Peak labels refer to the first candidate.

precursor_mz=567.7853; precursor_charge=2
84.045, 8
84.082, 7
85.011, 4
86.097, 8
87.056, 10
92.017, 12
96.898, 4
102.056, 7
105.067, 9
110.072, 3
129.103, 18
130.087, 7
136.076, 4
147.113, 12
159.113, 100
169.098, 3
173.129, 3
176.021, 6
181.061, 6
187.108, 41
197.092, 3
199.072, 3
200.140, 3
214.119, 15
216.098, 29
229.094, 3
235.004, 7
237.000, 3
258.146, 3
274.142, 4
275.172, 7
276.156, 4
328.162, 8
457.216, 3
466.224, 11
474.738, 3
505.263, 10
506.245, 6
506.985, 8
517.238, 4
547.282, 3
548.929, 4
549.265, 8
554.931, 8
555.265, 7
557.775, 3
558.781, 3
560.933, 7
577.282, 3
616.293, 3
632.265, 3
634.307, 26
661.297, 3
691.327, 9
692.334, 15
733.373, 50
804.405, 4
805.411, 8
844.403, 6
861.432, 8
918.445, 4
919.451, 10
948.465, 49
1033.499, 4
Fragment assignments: a2 (159.113), y7 (733.373), y9 (948.465), b2 (187.108), internal-SQ (216.098), y6 (634.307), y1-H2O (129.103), y1 (147.113), y9-NH3++ (466.224), y5 (505.263), y8 (861.432), immonium E-H2O (84.045), immonium K-NH3 (84.082), y1-NH3 (130.087), immonium E (102.056), y3 (275.172), y8-NH3 (844.403), b3 (274.142), y3-NH3 (258.146), precursor-H2O++ (558.781), b2-H2O (169.098), y6-H2O (616.293), y2-H2O (200.140), y9++ (474.738)
Match: SVSQVETEGAK
Estimated confidence: 99%
Mods: none
Precursor error: -0.3 ppm
Cleavages seen: 7 of 10
Organism: Mus musculus
Stretches of unproven order: S1-V2, T7-E8, G9-A10

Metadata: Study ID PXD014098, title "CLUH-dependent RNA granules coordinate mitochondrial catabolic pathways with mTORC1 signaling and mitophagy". The biological material was derived from Mus musculus. Sample details: material: primary hepatocytes; genotype: liver-specific Cluh knockout. Proteins were digested with trypsin. The fragmentation method was HCD, and the measurements were made on Q Exactive.